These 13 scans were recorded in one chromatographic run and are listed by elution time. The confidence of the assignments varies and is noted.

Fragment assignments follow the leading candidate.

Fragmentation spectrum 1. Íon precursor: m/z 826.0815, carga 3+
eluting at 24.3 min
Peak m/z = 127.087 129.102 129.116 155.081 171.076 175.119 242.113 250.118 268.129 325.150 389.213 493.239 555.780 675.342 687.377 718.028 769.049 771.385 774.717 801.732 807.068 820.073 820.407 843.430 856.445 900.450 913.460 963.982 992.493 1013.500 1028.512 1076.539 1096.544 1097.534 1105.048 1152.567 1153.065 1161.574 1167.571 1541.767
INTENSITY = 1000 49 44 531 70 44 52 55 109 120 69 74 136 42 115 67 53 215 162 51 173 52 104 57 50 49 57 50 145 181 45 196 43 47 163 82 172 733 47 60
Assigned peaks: {"127.087": "a2", "129.102": "y1-H2O", "155.081": "b2", "171.076": "int(P(ox)G)", "242.113": "int(GPS)", "250.118": "b3-H2O", "268.129": "b3", "325.150": "b4", "389.213": "y4", "493.239": "b6", "687.377": "y7", "771.385": "y16^2", "774.717": "y25^3", "807.068": "y26^3", "820.073": "precursor-H2O^3", "820.407": "precursor-NH3^3", "856.445": "y18^2", "913.460": "y19^2", "963.982": "y20^2", "992.493": "y21^2", "1076.539": "y23^2", "1096.544": "y12-H2O", "1105.048": "y24^2", "1152.567": "y25-H2O^2", "1153.065": "y25-NH3^2", "1161.574": "y25^2", "1541.767": "y16"}
Best candidate: GPP(ox)GPAGTNGIP(ox)GTRGPSGEP(ox)GKNGAK [40%]

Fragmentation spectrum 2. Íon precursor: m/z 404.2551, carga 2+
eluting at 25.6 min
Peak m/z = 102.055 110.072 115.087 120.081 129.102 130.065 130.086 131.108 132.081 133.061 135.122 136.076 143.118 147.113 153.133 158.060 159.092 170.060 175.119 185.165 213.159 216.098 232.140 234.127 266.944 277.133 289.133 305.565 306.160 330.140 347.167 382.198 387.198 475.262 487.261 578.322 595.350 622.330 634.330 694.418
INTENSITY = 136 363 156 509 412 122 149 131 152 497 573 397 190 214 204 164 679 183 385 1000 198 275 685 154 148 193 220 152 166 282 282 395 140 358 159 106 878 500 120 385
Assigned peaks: {"135.122": "y1-H2O", "153.133": "y1", "185.165": "a2", "213.159": "b2", "330.140": "int(TNN)", "578.322": "y5-NH3", "595.350": "y5", "694.418": "y6"}
Best candidate: IVTNNLK(+6) [95%]
Chemical formula: C29[13C]6H64N10O11
Intensity explained: 29%
Backbone bonds with an ion: 3 of 6

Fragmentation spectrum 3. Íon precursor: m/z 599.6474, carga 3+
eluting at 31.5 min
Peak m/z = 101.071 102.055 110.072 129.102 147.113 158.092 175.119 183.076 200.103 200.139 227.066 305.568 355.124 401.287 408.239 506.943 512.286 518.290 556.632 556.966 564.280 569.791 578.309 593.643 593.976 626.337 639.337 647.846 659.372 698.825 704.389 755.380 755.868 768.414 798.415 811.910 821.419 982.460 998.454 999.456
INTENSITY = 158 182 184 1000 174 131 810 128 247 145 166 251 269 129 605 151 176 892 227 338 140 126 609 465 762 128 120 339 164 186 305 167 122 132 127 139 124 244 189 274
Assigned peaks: {"101.071": "Imm-Q", "102.055": "a1", "158.092": "y1-NH3", "175.119": "y1", "227.066": "b2-H2O", "355.124": "b3-H2O", "401.287": "y3", "408.239": "y6^2", "518.290": "y12^3", "556.632": "y13^3", "556.966": "y13^3+i", "578.309": "y9^2", "593.643": "precursor-H2O^3", "593.976": "precursor-NH3^3", "647.846": "y10-NH3^2", "659.372": "y5", "698.825": "b11^2", "704.389": "y11-NH3^2", "768.414": "y12-NH3^2", "811.910": "b13^2", "982.460": "b8"}
Best candidate: EDQIRPQDREELLR [90%]
Chemical formula: C74H125N25O27
Intensity explained: 65%
Backbone bonds with an ion: 7 of 13

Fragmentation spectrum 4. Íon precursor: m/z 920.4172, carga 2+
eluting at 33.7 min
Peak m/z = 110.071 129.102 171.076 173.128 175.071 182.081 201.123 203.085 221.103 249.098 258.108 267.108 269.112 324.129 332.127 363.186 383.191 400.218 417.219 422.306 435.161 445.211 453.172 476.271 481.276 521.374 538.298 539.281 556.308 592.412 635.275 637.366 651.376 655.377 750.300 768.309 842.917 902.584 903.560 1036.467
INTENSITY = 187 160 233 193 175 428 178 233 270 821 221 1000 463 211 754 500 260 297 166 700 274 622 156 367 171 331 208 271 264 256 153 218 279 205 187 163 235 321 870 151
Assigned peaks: {"110.071": "Imm-H", "182.081": "y1", "249.098": "b2-H2O", "267.108": "b2", "269.112": "y2", "324.129": "b3", "435.161": "b4-H2O", "453.172": "b4", "635.275": "b6-H2O", "750.300": "b7-H2O", "768.309": "b7", "1036.467": "b10-H2O"}
Best candidate: EHGESLDKASIESTSSY [90%]
Chemical formula: C76H118N20O33
Intensity explained: 32%
Backbone bonds with an ion: 6 of 16

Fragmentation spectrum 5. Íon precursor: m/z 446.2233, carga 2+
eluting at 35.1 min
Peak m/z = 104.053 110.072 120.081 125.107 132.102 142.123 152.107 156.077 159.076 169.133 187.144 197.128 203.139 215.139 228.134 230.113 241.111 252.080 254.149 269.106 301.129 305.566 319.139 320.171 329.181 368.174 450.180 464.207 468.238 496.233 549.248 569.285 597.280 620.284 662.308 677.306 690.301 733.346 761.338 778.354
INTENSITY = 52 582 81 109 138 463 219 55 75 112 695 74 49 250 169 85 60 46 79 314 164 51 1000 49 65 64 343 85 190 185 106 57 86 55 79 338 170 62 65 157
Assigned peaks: {"104.053": "Imm-M", "110.072": "Imm-H", "159.076": "int(TG)", "187.144": "a2", "197.128": "b2-H2O", "215.139": "b2", "228.134": "int(GAV)", "230.113": "int(TGA)", "241.111": "int(MH-CO)", "254.149": "b3-H2O", "269.106": "int(MH)", "301.129": "y2-H2O", "319.139": "y2", "329.181": "int(TGAV)", "368.174": "int(VMH)", "450.180": "y3", "549.248": "y4", "620.284": "y5", "677.306": "y6", "778.354": "y7"}
Best candidate: LTGAVMHY [99%]
Chemical formula: C40H62N10O11S
Intensity explained: 67%
Backbone bonds with an ion: 6 of 7

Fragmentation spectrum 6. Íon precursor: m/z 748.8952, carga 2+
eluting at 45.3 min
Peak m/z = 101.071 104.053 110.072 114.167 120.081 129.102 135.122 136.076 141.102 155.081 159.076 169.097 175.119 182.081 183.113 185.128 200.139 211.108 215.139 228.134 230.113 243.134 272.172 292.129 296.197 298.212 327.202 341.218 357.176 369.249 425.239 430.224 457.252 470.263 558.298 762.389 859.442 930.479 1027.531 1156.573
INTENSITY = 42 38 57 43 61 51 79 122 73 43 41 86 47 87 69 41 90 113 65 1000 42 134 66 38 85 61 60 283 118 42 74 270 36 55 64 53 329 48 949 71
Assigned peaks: {"120.081": "Imm-F", "141.102": "int(PA-CO)", "155.081": "int(PG)", "169.097": "int(PA)", "175.119": "y1", "200.139": "a2", "211.108": "b2-NH3", "215.139": "int(LE-CO)", "228.134": "b2", "243.134": "int(LE)", "272.172": "y2", "341.218": "b3", "357.176": "int(NLE)", "430.224": "y8^2", "457.252": "y4", "470.263": "b4", "558.298": "y5", "762.389": "y7", "859.442": "y8", "930.479": "y9", "1027.531": "y10", "1156.573": "y11"}
Best candidate: LNLEPAPGFTANPR [99%]
Chemical formula: C67H105N19O20
Intensity explained: 79%
Backbone bonds with an ion: 10 of 13

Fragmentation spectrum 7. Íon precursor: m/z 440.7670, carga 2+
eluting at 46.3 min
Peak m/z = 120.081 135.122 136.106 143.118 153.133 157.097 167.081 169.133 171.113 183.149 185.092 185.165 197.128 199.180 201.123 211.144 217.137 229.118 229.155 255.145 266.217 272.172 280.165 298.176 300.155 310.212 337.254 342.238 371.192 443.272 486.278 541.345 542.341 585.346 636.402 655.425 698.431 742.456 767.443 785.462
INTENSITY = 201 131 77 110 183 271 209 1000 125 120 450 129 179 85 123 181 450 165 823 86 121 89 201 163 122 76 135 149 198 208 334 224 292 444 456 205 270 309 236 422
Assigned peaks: {"135.122": "y1-H2O", "136.106": "y1-NH3", "153.133": "y1", "217.137": "a2", "266.217": "y2", "337.254": "y3", "636.402": "y6", "767.443": "y7"}
Best candidate: LMGLEALK(+6) [99%]
Chemical formula: C33[13C]6H71N9O11S
Intensity explained: 18%
Backbone bonds with an ion: 5 of 7

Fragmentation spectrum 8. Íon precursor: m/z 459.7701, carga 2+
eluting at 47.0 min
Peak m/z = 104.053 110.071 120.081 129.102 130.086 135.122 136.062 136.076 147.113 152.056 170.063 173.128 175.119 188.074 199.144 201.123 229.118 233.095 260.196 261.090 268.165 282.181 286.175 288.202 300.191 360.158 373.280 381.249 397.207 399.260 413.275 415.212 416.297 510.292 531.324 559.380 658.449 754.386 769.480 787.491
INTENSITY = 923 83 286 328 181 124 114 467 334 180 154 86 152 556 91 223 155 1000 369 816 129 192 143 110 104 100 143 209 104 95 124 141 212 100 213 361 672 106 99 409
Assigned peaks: {"104.053": "Imm-M", "129.102": "y1-H2O", "130.086": "y1-NH3", "147.113": "y1", "173.128": "int(SL-CO)", "199.144": "int(VV)", "201.123": "int(SL)", "229.118": "int(EV)", "233.095": "a2", "260.196": "y2", "261.090": "b2", "268.165": "int(VVS-H2O)", "282.181": "int(VSL-H2O)", "286.175": "int(VVS)", "300.191": "int(VSL)", "360.158": "b3", "373.280": "y3", "399.260": "int(VVSL)", "413.275": "int(VSLL)", "559.380": "y5", "658.449": "y6", "769.480": "y7-H2O", "787.491": "y7"}
Best candidate: MEVVSLLK [99%]
Chemical formula: C41H75N9O12S
Intensity explained: 68%
Backbone bonds with an ion: 6 of 7

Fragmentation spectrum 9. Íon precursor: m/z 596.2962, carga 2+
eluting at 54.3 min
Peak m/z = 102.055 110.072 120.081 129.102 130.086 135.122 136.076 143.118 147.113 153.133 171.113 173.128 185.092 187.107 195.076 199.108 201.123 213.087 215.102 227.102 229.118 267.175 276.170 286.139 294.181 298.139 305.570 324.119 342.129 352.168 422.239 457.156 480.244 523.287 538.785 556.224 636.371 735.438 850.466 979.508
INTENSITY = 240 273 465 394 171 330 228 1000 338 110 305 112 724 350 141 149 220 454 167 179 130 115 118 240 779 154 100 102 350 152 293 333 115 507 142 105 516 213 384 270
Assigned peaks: {"102.055": "Imm-E", "120.081": "Imm-F", "129.102": "y1-H2O", "130.086": "y1-NH3", "147.113": "y1", "185.092": "a2", "187.107": "int(DV-CO)", "195.076": "b2-H2O", "199.108": "int(PE-CO)", "213.087": "b2", "215.102": "int(DV)", "227.102": "int(PE)", "276.170": "y2-H2O", "294.181": "y2", "324.119": "b3-H2O", "342.129": "b3", "422.239": "y4", "457.156": "b4", "523.287": "y5", "538.785": "y10^2", "556.224": "b5", "636.371": "y6", "735.438": "y7", "850.466": "y8", "979.508": "y9"}
Best candidate: DPEDVITGAFK [99%]
Chemical formula: C53H82N12O19
Intensity explained: 69%
Backbone bonds with an ion: 9 of 10

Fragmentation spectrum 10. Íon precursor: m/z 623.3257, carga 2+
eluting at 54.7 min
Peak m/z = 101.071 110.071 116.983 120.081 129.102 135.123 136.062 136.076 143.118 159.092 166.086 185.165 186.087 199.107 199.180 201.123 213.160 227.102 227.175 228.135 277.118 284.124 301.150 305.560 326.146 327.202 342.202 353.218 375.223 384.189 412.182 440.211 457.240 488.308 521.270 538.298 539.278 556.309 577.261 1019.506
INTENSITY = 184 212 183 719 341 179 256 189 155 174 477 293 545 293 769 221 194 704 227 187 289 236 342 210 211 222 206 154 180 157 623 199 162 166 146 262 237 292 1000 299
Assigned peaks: {"101.071": "Imm-Q", "120.081": "Imm-F", "166.086": "y1", "185.165": "a2", "213.160": "b2", "277.118": "y2-NH3", "284.124": "int(PEG)", "327.202": "b3", "412.182": "int(PEGQ)", "538.298": "b6-H2O", "539.278": "b6-NH3", "556.309": "b6", "577.261": "y5"}
Best candidate: VLNASAIPEGQF [85%]
Chemical formula: C56H88N14O18
Intensity explained: 42%
Backbone bonds with an ion: 5 of 11

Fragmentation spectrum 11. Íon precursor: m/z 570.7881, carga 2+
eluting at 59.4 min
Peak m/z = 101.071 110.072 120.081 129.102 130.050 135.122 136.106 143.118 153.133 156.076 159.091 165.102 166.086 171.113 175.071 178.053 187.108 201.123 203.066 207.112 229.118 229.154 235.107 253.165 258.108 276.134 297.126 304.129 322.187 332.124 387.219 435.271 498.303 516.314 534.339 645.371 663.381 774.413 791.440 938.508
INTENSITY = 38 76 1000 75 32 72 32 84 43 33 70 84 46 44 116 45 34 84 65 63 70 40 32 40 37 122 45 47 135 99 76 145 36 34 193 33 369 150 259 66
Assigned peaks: {"101.071": "Imm-Q", "120.081": "Imm-F", "166.086": "y1", "175.071": "a2", "201.123": "int(EV-CO)", "203.066": "b2", "207.112": "int(SF-CO)", "229.118": "int(EV)", "235.107": "int(SF)", "258.108": "int(QE)", "276.134": "int(FQ)", "322.187": "y2", "332.124": "b3-H2O", "387.219": "y6-H2O^2", "435.271": "y3", "498.303": "int(EVLR)", "534.339": "y4", "645.371": "y5-H2O", "663.381": "y5", "774.413": "y6-NH3", "791.440": "y6", "938.508": "y7"}
Best candidate: DSFQEVLRF [99%]
Chemical formula: C52H77N13O16
Intensity explained: 78%
Backbone bonds with an ion: 7 of 8

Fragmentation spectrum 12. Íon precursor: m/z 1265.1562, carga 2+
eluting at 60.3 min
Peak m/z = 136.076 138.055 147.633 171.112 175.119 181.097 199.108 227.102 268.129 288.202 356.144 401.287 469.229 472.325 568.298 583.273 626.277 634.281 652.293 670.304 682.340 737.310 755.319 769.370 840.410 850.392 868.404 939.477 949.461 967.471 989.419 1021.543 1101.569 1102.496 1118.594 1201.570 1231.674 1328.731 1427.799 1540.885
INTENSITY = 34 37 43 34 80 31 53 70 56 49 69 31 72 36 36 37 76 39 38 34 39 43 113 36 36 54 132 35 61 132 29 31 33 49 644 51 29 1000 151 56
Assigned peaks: {"136.076": "Imm-Y", "171.112": "int(PT-CO)", "175.119": "y1", "181.097": "int(PT-H2O)", "199.108": "int(PT)", "227.102": "int(PE)", "288.202": "y2", "356.144": "int(PEE)", "401.287": "y3", "469.229": "int(PEEL)", "472.325": "y4", "568.298": "int(PEELV)", "634.281": "b7", "989.419": "b10", "1021.543": "y9", "1101.569": "y10-NH3", "1102.496": "b11", "1118.594": "y10", "1201.570": "b12", "1231.674": "y11", "1328.731": "y12", "1427.799": "y13", "1540.885": "y14"}
Best candidate: YAPTSGGPEELVPIPGNTNYAILR [90%]
Chemical formula: C114H177N29O36
Intensity explained: 73%
Backbone bonds with an ion: 11 of 23

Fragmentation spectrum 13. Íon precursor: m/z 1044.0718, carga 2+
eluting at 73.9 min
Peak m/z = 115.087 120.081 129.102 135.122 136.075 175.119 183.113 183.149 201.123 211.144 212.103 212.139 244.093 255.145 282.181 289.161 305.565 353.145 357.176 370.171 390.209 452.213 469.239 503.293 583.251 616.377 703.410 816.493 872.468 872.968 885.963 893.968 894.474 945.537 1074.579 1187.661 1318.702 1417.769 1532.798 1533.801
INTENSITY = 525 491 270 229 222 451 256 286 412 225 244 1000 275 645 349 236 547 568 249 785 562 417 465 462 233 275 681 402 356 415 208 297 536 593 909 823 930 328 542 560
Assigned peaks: {"175.119": "y1", "183.113": "b2-H2O", "201.123": "b2", "282.181": "b3-H2O", "289.161": "y2", "390.209": "y3", "503.293": "y4", "616.377": "y5", "703.410": "y6", "816.493": "y7", "945.537": "y8", "1074.579": "y9", "1187.661": "y10", "1318.702": "y11", "1417.769": "y12", "1532.798": "y13", "1533.801": "y13+i"}
Best candidate: ISVPRDVMLEELSLLTNR picked at isotope +2 [99%]
Chemical formula: C90H157N25O29S
Intensity explained: 48%
Backbone bonds with an ion: 14 of 17

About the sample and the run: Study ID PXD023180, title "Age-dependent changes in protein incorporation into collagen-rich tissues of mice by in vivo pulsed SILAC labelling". The sample material stems from Mus musculus. Male mice were fed a heavy-lysine SILAC diet for 3-week pulses at different ages (weaning to 7 weeks, with or without a 3-week light chase; 12–15 weeks; 42–45 weeks). The study measured new protein incorporation into cartilage, bone, skin and plasma to follow proteome turnover during skeletal growth and ageing. The proteins underwent trypsin digestion. How were the ions fragmented? By HCD.